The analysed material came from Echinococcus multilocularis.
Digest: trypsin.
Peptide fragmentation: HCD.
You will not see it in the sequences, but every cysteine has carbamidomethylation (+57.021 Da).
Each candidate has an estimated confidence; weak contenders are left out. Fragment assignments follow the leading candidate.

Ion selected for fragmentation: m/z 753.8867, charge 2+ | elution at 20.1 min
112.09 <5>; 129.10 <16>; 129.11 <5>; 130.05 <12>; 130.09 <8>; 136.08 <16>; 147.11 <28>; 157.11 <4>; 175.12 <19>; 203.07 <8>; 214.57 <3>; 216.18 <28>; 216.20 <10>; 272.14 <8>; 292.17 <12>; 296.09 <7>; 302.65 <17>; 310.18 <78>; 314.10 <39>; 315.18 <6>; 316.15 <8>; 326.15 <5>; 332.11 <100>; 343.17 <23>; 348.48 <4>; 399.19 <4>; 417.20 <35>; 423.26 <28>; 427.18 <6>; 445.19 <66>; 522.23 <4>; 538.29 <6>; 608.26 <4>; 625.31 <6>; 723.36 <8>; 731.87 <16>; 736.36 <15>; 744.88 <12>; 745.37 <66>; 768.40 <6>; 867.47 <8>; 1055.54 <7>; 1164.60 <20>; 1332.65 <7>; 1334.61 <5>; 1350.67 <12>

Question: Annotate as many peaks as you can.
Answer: 175.12 is y1+ | 1164.60 is y10+ | 1350.67 is y12+ | 343.17 is b3+ | 768.40 is b7+ | 867.47 is b8+ | 1055.54 is b10+ | 1332.65 is b12+ | 157.11 is y1-H2O+ | 272.14 is y2-NH3+ | 522.23 is y4-NH3+ | 326.15 is b3-NH3+ | 129.11 is a1+ | 315.18 is a3+ | 744.88 is precursor-H2O++ | 745.37 is precursor-NH3++ | 112.09 is R-NH3 immonium | 136.08 is Y immonium

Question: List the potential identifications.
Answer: {"RGEPNTIVTSYNR": "very strong, 99%"}

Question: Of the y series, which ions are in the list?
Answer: y1, y10 and y12.